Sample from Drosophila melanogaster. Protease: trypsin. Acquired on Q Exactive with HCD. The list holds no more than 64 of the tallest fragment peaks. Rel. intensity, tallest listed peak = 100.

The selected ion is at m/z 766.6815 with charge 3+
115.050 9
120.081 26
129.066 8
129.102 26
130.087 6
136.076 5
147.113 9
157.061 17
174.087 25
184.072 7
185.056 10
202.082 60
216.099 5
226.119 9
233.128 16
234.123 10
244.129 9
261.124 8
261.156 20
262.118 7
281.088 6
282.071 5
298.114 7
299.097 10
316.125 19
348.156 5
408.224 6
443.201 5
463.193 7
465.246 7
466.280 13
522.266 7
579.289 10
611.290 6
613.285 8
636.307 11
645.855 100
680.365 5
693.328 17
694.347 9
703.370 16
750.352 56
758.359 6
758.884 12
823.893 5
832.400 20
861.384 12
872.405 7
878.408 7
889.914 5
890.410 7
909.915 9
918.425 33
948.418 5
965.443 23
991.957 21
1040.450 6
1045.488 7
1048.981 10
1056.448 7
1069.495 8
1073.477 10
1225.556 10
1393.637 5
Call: NSNFGN[+0.9840]NRPAPYSQGGGGGGFNK
Confidence in the match: 0.95
Precursor mass error: +0.7 ppm; Source protein: Heterogeneous nuclear ribonucleoprotein 87F (Hrb87F, P48810); Protein's organism: Drosophila melanogaster; Residues the ladder does not order: N1-S2, N7-R8, P9-A10, P11-Y12
Labelled peaks:
  115.050 GG internal
  120.081 immonium F
  129.102 y1-H2O
  130.087 y1-NH3
  136.076 immonium Y
  147.113 y1
  174.087 a2
  184.072 b2-H2O
  185.056 b2-NH3
  202.082 b2
  216.099 SQ internal
  233.128 y4^2
  234.123 NF-CO internal
  244.129 y2-NH3
  261.124 PY internal
  261.156 y2
  262.118 NF internal
  298.114 b3-H2O
  299.097 b3-NH3
  316.125 b3
  348.156 PYS internal
  408.224 y3
  443.201 GN[+0.9840]NR internal
  463.193 b4
  465.246 y4
  522.266 y5
  579.289 y6
  613.285 y13^2
  636.307 y7
  693.328 y8
  750.352 y9
  823.893 y17-NH3^2
  832.400 y17^2
  861.384 y10-NH3
  878.408 y10
  889.914 y18^2
  890.410 y18^2 isotope
  909.915 y19-NH3^2
  918.425 y19^2
  948.418 y11-NH3
  965.443 y11
  991.957 y20^2
  1048.981 y21^2
  1056.448 b10-NH3
  1073.477 b10
  1225.556 y13
  1393.637 y15